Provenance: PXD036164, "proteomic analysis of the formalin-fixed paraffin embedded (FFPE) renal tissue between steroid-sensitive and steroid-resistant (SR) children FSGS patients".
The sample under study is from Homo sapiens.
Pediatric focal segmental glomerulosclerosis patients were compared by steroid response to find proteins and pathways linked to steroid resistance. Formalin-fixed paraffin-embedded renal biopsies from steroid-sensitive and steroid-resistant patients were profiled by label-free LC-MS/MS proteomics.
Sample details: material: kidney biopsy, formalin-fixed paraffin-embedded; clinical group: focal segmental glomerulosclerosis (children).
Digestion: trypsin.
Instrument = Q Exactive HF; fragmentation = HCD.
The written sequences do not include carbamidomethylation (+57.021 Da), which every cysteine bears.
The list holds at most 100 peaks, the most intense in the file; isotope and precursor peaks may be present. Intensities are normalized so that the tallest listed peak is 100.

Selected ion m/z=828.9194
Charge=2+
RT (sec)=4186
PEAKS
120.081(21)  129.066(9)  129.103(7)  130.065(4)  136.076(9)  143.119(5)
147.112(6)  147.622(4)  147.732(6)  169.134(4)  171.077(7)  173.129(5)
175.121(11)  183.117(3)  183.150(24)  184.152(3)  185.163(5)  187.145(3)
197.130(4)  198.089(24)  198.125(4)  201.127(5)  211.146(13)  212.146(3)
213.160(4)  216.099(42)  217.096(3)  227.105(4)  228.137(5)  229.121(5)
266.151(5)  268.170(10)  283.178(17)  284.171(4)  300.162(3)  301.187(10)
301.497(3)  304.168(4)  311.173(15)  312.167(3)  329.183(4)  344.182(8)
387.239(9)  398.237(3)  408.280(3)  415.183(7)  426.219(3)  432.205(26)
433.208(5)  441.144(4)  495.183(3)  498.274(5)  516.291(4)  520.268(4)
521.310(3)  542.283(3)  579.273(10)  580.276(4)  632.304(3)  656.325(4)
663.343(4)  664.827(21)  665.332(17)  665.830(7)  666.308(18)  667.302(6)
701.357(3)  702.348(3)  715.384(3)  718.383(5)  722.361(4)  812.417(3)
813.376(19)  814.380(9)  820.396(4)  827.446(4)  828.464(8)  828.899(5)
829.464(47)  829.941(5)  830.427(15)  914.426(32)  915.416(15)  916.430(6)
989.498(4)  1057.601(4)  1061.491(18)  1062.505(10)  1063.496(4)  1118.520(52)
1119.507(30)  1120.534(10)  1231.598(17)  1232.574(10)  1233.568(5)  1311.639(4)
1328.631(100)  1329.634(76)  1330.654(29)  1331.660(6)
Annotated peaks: 120.081 imm(F), 129.066 b(2), 175.121 y(1), 183.150 internal-LP-CO, 184.152 internal-LP-CO isotope, 198.089 b(3)-H2O, 211.146 internal-LP, 216.099 b(3), 301.187 a(4), 311.173 b(4)-H2O, 329.183 b(4), 415.183 y(3)-NH3, 432.205 y(3), 433.208 y(3) isotope, 521.310 b(6)-H2O, 579.273 y(4), 580.276 y(4) isotope, 656.325 y(11)-NH3 2+, 664.827 y(11) 2+, 665.332 y(11) 2+ isotope, 665.830 y(11) 2+ 2nd isotope, 666.308 y(5), 813.376 y(6), 814.380 y(6) isotope, 820.396 parent-NH3 2+, 914.426 y(7), 1061.491 y(8), 1118.520 y(9), 1231.598 y(10), 1311.639 y(11)-NH3
Candidate peptides:
1. GASLPLGFTFSFPCR: high, 99%
Modifications: only the fixed ones | Calculated mass: 1655.8130 Da | Precursor mass error: +6.8 ppm | Backbone bonds with an ion: 12 of 14 | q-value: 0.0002 | From protein: Hexokinase HKDC1 (HKDC1, Q2TB90) | Precursor neutral mass: 1655.824 Da | Order taken from the database: G1-A2, P13-C14